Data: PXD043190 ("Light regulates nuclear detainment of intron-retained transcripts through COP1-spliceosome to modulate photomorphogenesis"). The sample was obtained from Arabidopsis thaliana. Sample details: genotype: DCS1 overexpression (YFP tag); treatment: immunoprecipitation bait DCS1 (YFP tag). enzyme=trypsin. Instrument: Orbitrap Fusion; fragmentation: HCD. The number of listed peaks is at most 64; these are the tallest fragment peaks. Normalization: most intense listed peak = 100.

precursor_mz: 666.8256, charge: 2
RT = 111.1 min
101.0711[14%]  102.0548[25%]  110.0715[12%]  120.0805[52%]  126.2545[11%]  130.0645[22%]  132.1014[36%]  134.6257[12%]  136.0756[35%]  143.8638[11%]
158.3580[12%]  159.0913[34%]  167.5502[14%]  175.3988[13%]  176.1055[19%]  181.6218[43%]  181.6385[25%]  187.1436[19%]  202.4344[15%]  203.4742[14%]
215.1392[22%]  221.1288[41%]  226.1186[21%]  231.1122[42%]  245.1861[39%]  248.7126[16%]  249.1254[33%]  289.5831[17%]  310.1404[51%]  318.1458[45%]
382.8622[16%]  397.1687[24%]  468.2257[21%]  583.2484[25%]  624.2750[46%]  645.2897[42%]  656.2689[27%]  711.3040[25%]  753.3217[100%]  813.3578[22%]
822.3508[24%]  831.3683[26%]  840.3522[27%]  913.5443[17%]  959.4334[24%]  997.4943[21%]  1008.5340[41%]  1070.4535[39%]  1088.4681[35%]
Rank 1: FTSPPDWQEIL [firm, 99%]
Calculated mass: 1331.6398 Da; Intensity explained: 58%; Cleavages seen: 7 of 10; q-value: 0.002; Protein: ABC transporter E family member 2 (ABCE2, Q8LPJ4); Organism: Arabidopsis thaliana; Measured neutral mass: 1331.637 Da; Residues whose order the peaks leave open: F1-T2, P4-D6
Annotated peaks:
101.0711	imm. Q
102.0548	imm. E
120.0805	imm. F
132.1014	y1
159.0913	imm. W
221.1288	a2
231.1122	b2-H2O
245.1861	y2
249.1254	b2
310.1404	PPD internal
318.1458	b3-H2O
624.2750	PPDWQ internal
645.2897	b6
656.2689	PDWQE internal
753.3217	PPDWQE internal
813.3578	b7-H2O
831.3683	b7
959.4334	b8
997.4943	y8
1070.4535	b9-H2O
1088.4681	b9